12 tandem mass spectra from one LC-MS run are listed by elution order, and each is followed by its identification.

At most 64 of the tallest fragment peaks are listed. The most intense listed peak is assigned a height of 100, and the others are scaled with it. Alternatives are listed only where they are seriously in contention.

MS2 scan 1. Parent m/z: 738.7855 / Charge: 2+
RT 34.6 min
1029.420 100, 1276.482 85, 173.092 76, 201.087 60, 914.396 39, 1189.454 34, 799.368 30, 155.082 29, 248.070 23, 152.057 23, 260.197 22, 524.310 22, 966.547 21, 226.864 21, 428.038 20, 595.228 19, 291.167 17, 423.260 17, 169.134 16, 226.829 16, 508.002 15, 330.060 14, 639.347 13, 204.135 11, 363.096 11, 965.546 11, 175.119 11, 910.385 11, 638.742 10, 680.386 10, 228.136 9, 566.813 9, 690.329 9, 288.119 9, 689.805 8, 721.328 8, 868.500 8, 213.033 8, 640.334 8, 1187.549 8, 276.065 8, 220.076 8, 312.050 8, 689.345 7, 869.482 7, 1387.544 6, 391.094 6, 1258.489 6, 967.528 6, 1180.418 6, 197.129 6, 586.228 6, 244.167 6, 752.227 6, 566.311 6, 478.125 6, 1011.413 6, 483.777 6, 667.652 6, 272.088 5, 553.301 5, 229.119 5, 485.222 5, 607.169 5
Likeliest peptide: AESC[Carbamidomethyl]DDC[Carbamidomethyl]DTYLK [0.99]
Monoisotopic mass: 1475.5545 Da
Error: +1.3 ppm
Ion assignments: 173.092 [a2], 201.087 [b2], 220.076 [int(SC[Carbamidomethyl]-CO)], 248.070 [int(SC[Carbamidomethyl])], 260.197 [y2], 276.065 [int(C[Carbamidomethyl]D)], 288.119 [b3], 363.096 [int(SC[Carbamidomethyl]D)], 391.094 [int(C[Carbamidomethyl]DD)], 423.260 [y3], 478.125 [int(SC[Carbamidomethyl]DD)], 524.310 [y4], 586.228 [y9-H2O²⁺], 595.228 [y9²⁺], 638.742 [y10²⁺], 799.368 [y6], 914.396 [y7], 1011.413 [y8-H2O], 1029.420 [y8], 1189.454 [y9], 1258.489 [y10-H2O], 1276.482 [y10]

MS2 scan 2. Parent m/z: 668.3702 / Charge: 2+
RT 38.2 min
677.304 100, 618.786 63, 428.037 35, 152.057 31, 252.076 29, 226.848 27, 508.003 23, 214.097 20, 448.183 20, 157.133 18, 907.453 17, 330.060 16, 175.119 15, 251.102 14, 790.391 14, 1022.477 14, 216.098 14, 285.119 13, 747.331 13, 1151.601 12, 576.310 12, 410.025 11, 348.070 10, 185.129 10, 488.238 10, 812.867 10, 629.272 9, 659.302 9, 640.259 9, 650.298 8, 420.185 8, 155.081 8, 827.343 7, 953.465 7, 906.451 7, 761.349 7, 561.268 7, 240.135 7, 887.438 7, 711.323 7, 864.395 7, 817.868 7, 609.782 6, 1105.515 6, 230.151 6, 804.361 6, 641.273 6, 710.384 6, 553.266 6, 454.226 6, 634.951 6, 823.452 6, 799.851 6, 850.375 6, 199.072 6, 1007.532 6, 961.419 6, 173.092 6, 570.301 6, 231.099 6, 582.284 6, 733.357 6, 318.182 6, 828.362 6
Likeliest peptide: AIAEQLKYTGNK [0.90]
Monoisotopic mass: 1334.7194 Da
Error: +4.8 ppm
Ion assignments: 157.133 [a2], 185.129 [b2], 318.182 [y3], 576.310 [y10²⁺], 582.284 [y5], 710.384 [y6], 823.452 [y7], 1151.601 [y10]

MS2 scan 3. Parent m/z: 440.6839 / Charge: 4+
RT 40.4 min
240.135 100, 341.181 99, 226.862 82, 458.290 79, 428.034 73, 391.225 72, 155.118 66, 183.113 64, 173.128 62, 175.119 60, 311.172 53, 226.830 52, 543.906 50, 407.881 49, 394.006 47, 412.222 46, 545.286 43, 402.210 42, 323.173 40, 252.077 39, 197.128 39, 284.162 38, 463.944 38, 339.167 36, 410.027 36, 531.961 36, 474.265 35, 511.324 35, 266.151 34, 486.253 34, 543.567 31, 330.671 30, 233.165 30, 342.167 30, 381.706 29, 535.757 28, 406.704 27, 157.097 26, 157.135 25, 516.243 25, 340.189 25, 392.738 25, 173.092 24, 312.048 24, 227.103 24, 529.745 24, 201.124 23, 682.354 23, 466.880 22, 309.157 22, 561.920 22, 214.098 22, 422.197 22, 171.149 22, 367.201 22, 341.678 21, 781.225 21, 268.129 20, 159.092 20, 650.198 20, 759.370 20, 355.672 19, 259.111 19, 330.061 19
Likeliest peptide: MDDHETYGEHWSPR [0.90]
Monoisotopic mass: 1758.7056 Da
Error: +0.5 ppm
Ion assignments: 159.092 [immonium W], 175.119 [y1], 341.678 [y5²⁺], 466.880 [y11³⁺], 516.243 [y8²⁺], 543.567 [y13³⁺], 543.906 [y13³⁺ isotope], 545.286 [y4], 682.354 [y5]

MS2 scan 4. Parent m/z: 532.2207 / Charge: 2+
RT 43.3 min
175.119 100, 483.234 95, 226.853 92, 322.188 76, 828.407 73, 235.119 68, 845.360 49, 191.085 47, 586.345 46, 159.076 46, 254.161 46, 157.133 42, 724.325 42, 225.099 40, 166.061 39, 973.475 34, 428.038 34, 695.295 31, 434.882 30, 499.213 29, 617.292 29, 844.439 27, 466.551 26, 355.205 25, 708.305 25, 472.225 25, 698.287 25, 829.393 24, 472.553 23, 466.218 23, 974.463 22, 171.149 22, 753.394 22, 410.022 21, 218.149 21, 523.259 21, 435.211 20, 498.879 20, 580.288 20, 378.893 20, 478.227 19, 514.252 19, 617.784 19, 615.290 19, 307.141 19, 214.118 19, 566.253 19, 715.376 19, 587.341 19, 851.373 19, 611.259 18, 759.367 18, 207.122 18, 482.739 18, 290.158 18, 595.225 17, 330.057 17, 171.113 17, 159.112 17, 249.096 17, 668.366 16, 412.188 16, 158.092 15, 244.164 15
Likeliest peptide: SMFNNYC[Carbamidomethyl]K [0.90]
Monoisotopic mass: 1062.4263 Da
Error: +0.5 ppm
Ion assignments: 191.085 [a2], 307.141 [y2], 698.287 [y5], 845.360 [y6]

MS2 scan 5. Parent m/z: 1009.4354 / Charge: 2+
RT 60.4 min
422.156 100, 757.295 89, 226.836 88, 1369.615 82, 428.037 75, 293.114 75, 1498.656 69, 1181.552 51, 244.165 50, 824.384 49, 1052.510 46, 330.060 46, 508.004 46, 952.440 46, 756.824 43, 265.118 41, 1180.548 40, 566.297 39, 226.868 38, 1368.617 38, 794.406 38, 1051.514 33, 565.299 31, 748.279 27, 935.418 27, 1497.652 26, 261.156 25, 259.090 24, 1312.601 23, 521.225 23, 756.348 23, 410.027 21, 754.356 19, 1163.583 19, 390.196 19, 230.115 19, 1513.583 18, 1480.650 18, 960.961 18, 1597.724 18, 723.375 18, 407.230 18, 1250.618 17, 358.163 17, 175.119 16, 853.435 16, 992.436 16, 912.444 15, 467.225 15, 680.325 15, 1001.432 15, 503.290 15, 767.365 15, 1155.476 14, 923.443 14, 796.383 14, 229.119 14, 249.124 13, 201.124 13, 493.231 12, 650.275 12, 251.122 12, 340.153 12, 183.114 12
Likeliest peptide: YEEVEGMEVQGSDGTYPK [0.99]
Monoisotopic mass: 2016.8623 Da
Error: -3.0 ppm
Ion assignments: 244.165 [y2], 265.118 [a2], 293.114 [b2], 340.153 [int(EEV-H2O)], 358.163 [int(EEV)], 407.230 [y3], 422.156 [b3], 493.231 [a4], 521.225 [b4], 565.299 [y5], 650.275 [b5], 680.325 [y6], 767.365 [y7], 824.384 [y8], 935.418 [y9-NH3], 952.440 [y9], 1051.514 [y10], 1180.548 [y11], 1181.552 [y11 isotope], 1368.617 [y13], 1497.652 [y14]

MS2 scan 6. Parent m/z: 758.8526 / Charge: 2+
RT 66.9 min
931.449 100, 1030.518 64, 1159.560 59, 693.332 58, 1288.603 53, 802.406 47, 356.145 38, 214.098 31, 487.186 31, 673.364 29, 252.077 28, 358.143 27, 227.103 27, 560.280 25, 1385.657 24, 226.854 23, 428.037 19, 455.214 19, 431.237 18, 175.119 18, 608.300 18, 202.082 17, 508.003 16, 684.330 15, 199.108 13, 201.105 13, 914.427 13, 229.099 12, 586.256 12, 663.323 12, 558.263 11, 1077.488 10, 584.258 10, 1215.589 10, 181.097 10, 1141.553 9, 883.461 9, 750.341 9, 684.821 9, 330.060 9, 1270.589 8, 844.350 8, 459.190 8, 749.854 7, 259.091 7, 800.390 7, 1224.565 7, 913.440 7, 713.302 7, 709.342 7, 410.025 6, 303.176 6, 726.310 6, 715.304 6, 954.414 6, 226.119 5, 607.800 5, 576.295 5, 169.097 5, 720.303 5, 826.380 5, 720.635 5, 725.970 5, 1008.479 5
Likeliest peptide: MPEEVEELEQQR [0.99]
Monoisotopic mass: 1515.6875 Da
Error: +2.1 ppm
Ion assignments: 175.119 [y1], 199.108 [int(PE-CO)], 201.105 [a2], 227.103 [int(PE)], 229.099 [b2], 259.091 [int(EE)], 303.176 [y2], 356.145 [int(PEE)], 358.143 [b3], 431.237 [y3], 455.214 [int(PEEV)], 459.190 [a4], 487.186 [b4], 558.263 [a5], 560.280 [y4], 584.258 [int(PEEVE)], 586.256 [b5], 673.364 [y5], 684.330 [y11-H2O²⁺], 684.821 [y11-NH3²⁺], 693.332 [y11²⁺], 713.302 [int(PEEVEE)], 715.304 [b6], 749.854 [p-H2O²⁺], 750.341 [p-NH3²⁺], 802.406 [y6], 913.440 [y7-H2O], 914.427 [y7-NH3], 931.449 [y7], 1030.518 [y8], 1141.553 [y9-H2O], 1159.560 [y9], 1270.589 [y10-H2O], 1288.603 [y10], 1385.657 [y11]

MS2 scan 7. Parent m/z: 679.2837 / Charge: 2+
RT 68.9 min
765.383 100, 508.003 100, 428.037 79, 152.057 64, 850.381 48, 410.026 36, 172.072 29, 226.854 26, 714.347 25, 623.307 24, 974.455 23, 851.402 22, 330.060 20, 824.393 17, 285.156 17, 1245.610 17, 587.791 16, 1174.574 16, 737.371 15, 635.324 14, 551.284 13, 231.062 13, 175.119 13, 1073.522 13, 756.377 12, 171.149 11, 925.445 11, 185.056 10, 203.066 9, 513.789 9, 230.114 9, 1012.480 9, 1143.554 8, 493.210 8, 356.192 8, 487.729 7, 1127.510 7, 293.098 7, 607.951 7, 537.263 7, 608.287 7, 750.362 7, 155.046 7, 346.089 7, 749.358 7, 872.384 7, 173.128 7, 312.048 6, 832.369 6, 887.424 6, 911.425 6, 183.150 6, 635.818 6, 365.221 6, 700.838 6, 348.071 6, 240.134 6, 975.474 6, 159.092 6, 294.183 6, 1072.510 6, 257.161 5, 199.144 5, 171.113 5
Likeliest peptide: DDDSTSWGEAFK [0.90]
Monoisotopic mass: 1356.5470 Da
Error: +4.3 ppm
Ion assignments: 159.092 [immonium W], 203.066 [a2], 231.062 [b2], 294.183 [y2], 346.089 [b3], 365.221 [y3], 551.284 [y5], 737.371 [y6], 824.393 [y7], 925.445 [y8], 1012.480 [y9], 1127.510 [y10]

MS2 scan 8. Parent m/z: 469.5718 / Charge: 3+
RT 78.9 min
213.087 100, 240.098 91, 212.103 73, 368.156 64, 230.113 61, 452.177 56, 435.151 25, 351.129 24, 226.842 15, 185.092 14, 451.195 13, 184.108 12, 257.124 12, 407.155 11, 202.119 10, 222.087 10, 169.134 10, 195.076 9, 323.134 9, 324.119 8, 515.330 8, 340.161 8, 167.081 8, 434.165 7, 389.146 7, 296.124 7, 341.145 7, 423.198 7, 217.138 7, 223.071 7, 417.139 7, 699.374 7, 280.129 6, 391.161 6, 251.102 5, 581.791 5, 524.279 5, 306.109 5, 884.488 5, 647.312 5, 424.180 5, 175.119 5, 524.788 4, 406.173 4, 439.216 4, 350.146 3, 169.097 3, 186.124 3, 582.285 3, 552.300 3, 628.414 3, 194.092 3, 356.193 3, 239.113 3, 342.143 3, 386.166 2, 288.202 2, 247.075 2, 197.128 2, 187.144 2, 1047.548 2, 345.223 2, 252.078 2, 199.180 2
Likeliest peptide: IMDYGKFLYEK [0.90]
Monoisotopic mass: 1405.6952 Da
Error: -1.1 ppm
Ion assignments: 217.138 [a2], 342.143 [b3-H2O], 439.216 [y3], 524.279 [y8²⁺], 552.300 [y4], 581.791 [y9²⁺], 647.312 [y10²⁺], 699.374 [y5], 884.488 [y7], 1047.548 [y8]

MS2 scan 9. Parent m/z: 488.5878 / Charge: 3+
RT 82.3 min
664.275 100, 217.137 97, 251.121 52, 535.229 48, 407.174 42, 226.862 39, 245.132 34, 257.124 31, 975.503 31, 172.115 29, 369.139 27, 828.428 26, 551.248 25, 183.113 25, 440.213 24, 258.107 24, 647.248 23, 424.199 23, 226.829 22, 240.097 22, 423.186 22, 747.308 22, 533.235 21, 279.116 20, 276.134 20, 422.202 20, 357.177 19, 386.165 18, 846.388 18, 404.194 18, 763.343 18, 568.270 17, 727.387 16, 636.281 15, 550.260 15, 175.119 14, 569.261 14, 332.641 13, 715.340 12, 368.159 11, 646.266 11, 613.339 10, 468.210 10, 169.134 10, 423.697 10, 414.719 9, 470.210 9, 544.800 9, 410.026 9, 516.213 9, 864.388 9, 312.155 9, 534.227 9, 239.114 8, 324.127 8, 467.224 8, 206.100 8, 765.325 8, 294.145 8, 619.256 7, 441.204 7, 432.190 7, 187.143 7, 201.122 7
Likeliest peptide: MIMLFTNSHTIR [0.99]
Monoisotopic mass: 1462.7425 Da
Error: -0.6 ppm
Ion assignments: 175.119 [y1], 217.137 [a2], 245.132 [b2], 414.719 [y7²⁺], 544.800 [y9²⁺], 613.339 [y5], 727.387 [y6], 828.428 [y7], 975.503 [y8]

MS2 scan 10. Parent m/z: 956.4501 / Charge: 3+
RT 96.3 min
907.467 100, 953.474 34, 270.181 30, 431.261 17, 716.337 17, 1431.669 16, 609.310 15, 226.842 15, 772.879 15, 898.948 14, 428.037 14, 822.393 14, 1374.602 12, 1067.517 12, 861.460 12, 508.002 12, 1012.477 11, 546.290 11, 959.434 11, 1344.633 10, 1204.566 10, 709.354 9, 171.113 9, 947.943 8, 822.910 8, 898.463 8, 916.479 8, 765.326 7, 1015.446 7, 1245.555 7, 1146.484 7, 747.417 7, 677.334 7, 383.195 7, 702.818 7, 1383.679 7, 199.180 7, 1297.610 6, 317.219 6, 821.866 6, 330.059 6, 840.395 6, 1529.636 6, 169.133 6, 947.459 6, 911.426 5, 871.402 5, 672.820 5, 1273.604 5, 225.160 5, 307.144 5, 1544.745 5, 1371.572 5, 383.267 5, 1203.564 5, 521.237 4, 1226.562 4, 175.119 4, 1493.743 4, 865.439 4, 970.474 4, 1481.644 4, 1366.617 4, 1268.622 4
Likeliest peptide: FDETGHSQIMVEPVADVTAYGVVDC[Carbamidomethyl]K [0.90]
Monoisotopic mass: 2866.3153 Da
Error: +4.6 ppm
Ion assignments: 307.144 [y2], 521.237 [y4], 677.334 [y6], 822.393 [y7-H2O], 840.395 [y7], 911.426 [y8], 1012.477 [y9], 1015.446 [b9], 1146.484 [b10], 1226.562 [y11], 1245.555 [b11], 1297.610 [y12], 1374.602 [b12], 1493.743 [y14]

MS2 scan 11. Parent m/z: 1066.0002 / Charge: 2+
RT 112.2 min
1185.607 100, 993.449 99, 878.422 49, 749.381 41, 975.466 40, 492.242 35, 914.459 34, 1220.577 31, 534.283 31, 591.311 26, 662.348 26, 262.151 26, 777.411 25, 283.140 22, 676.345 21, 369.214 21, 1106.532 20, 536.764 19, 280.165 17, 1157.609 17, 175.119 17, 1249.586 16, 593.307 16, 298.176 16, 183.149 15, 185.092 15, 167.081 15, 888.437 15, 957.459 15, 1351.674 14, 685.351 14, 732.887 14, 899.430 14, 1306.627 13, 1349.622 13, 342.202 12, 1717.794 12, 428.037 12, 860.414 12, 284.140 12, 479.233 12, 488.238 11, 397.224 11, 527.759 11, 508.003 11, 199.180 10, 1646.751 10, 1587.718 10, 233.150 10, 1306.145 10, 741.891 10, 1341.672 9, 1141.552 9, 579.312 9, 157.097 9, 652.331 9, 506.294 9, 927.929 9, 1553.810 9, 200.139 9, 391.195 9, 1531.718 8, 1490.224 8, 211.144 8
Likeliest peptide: WFPLTENDDVPEGLLDDR [0.90]
Monoisotopic mass: 2129.9906 Da
Error: -2.2 ppm
Ion assignments: 175.119 [y1], 899.430 [y16²⁺], 914.459 [y8], 1587.718 [y14]

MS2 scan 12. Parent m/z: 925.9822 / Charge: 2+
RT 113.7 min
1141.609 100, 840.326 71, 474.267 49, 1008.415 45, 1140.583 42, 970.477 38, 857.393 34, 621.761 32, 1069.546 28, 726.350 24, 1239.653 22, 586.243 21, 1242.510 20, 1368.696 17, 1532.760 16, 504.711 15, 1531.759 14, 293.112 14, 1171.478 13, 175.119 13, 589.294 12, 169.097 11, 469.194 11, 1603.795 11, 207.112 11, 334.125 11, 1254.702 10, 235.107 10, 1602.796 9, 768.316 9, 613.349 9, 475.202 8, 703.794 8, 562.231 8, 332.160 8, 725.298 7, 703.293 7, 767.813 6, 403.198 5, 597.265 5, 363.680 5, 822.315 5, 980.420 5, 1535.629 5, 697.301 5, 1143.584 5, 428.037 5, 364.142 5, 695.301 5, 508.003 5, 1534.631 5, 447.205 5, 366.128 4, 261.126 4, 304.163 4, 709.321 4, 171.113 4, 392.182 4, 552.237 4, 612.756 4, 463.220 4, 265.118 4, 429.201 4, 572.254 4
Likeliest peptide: AFTNYLPGFNIPMLPR [0.90]
Monoisotopic mass: 1849.9549 Da
Error: -2.7 ppm
Ion assignments: 175.119 [y1], 597.265 [b5], 613.349 [y5], 1141.609 [y10], 1254.702 [y11]

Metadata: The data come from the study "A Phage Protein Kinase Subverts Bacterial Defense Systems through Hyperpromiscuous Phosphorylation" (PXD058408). Taxon: Escherichia coli. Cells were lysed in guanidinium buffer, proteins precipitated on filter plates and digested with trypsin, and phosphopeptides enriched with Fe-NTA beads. Sample conditions: material: cells. Protease for the digest: trypsin. Fragmentation technique: HCD.